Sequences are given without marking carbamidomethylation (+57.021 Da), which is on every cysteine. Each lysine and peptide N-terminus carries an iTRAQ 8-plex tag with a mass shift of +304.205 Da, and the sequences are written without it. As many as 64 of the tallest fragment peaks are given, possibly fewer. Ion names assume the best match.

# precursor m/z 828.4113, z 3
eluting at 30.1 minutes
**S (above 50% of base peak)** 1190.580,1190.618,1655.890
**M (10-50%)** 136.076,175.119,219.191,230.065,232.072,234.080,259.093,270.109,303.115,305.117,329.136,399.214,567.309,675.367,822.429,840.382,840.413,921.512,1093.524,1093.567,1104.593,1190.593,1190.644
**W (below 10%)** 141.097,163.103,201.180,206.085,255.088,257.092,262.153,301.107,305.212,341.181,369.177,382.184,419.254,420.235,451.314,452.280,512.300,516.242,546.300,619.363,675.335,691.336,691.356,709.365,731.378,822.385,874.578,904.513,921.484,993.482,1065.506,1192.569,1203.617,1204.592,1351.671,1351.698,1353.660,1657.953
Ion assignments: {"y1": 175.119, "y5": 546.300, "y9": 993.482, "b1": 419.254, "b3": 619.363, "b6": 904.513, "b8": 1104.593, "y6-H2O": 675.367, "cleaved tag": 305.212}
Assignment: NSLGLDAEVSEAGENFSVGQR (prob. 0.90)
Modifications: only the fixed ones; Elemental formula: C97[13C]7H167N30[15N]O39; Calculated mass: 2482.2243 Da; Mass error: -4.9 ppm; Matched intensity: 9%; Bonds covered: 7 of 20; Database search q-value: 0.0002; Observed mass: 2482.212 Da

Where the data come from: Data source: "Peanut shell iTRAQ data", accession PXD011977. Sample origin: Arachis hypogaea. The sample: run type: fraction series; material: shell; extract: high-pH reversed-phase peptide fraction; itraq channels: mixed treatment conditions. Proteolysis was carried out with trypsin. Tandem mass spectra were obtained on TripleTOF 5600.